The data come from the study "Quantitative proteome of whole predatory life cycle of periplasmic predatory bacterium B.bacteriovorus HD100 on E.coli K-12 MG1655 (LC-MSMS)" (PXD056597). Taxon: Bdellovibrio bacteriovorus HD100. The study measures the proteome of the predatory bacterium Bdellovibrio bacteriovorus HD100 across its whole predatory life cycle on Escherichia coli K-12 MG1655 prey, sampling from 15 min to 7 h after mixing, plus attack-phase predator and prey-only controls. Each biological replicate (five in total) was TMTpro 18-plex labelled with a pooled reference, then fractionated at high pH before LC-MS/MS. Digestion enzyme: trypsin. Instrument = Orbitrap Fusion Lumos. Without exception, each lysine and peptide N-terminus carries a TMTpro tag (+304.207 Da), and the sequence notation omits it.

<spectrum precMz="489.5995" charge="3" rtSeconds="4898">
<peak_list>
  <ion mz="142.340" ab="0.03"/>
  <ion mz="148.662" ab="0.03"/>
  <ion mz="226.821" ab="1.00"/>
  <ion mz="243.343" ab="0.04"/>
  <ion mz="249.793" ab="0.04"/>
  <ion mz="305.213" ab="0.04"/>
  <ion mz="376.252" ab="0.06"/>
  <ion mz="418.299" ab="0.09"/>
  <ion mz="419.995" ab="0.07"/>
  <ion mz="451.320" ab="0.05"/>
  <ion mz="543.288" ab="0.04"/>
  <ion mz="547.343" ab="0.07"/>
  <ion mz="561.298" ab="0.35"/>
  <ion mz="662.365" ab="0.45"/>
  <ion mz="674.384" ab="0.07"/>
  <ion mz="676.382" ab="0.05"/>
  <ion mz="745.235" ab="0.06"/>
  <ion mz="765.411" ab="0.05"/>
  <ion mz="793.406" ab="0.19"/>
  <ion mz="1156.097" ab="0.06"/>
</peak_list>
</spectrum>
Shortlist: {"LEDMIASVER": "99%"}
PTMs: only the fixed ones | Explained intensity: 48% | Cleavages seen: 5 of 9 | Source protein: Predicted Zn-dependent protease (Bd0700, Q6MPY8) | Location: 367-376 | Precursor neutral mass: 1465.777 Da
Interpreted peaks: {"305.213": "whole tag", "418.299": "b1", "543.288": "y5-H2O", "547.343": "b2", "561.298": "y5", "662.365": "b3", "674.384": "y6", "765.411": "a4", "793.406": "b4"}